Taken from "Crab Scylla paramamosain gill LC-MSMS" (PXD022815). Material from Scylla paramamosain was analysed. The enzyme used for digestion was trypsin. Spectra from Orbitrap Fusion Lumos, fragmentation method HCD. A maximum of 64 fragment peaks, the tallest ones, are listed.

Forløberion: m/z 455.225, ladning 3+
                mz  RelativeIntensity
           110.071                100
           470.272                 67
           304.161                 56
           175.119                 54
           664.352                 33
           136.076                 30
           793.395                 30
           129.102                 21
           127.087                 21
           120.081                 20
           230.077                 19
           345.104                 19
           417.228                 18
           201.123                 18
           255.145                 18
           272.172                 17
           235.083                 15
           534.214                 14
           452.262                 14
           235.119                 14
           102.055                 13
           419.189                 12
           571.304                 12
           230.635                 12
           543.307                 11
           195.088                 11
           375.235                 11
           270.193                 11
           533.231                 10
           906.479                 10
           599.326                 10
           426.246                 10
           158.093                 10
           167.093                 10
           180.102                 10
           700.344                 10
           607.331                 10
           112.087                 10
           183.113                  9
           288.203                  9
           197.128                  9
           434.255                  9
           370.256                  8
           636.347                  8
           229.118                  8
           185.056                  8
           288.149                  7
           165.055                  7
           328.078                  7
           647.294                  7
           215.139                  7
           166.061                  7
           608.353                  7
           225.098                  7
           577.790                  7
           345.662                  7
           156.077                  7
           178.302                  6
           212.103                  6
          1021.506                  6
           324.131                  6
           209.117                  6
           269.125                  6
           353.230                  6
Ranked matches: {"IDNDLEGHPTPR": "99%"}
Chemical formula: C57H90N18O21
Calculated mass: 1362.6528 Da
Share of listed intensity explained: 51%
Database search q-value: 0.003
Species: Scylla paramamosain
Residues the ladder does not order: I1-D2, P9-T10
Fragment matches: 110.07 imm(H); 470.27 y4; 175.12 y1; 664.35 y6; 793.40 y7; 230.08 int(DN); 345.10 int(DND); 201.12 a2; 255.15 y2-NH3; 272.17 y2; 452.26 y4-H2O; 235.12 int(HP); 102.06 imm(E); 195.09 int(GH); 906.48 y8; 158.09 y1-NH3; 167.09 int(GH-CO); 607.33 y5; 112.09 imm(R-NH3); 229.12 b2; 1021.51 y9; 324.13 int(EGH)